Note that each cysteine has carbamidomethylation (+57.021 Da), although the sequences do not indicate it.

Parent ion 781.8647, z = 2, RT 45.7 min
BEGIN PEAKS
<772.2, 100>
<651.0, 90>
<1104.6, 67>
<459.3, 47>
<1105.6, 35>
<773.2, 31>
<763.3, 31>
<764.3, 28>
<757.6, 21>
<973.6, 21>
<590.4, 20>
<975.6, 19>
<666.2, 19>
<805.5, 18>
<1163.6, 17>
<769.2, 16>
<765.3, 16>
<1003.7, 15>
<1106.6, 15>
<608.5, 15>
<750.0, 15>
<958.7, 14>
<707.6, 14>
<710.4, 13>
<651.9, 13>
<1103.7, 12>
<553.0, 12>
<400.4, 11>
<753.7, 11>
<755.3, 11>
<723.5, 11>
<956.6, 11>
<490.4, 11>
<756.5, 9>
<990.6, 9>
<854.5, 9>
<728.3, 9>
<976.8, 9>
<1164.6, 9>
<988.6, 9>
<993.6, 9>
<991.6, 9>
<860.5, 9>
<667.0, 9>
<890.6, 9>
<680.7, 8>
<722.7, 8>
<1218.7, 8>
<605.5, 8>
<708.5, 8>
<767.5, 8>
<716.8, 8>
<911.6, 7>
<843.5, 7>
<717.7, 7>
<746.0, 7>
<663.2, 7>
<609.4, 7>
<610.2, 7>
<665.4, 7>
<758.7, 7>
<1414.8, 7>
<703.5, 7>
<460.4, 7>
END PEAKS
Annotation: 400.4 [b3] | 459.3 [y4] | 460.4 [y4 isotope] | 553.0 [b8++] | 590.4 [y5] | 651.0 [y10++] | 703.5 [y6] | 843.5 [b6-NH3] | 860.5 [b6] | 956.6 [b7-NH3] | 973.6 [b7] | 1003.7 [y8] | 1104.6 [b8] | 1105.6 [b8 isotope] | 1163.6 [y9] | 1164.6 [y9 isotope]
Best hit: VYHCNWLMPSQK (firm)
Mods: only the fixed ones
Share of listed intensity explained: 37%
Backbone bonds with an ion: 6 of 11
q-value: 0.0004
Species: Mus musculus
Observed mass: 1561.715 Da

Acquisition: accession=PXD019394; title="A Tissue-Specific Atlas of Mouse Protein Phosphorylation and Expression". Sample species: Mus musculus. Sample conditions: run type: fraction series; material: brain; extract: whole proteome, in-gel tryptic digest; fraction: 2. The digestion used trypsin. Mass spectrometer LTQ Orbitrap, fragmentation CID. Fragment tolerance: 0.5 m/z.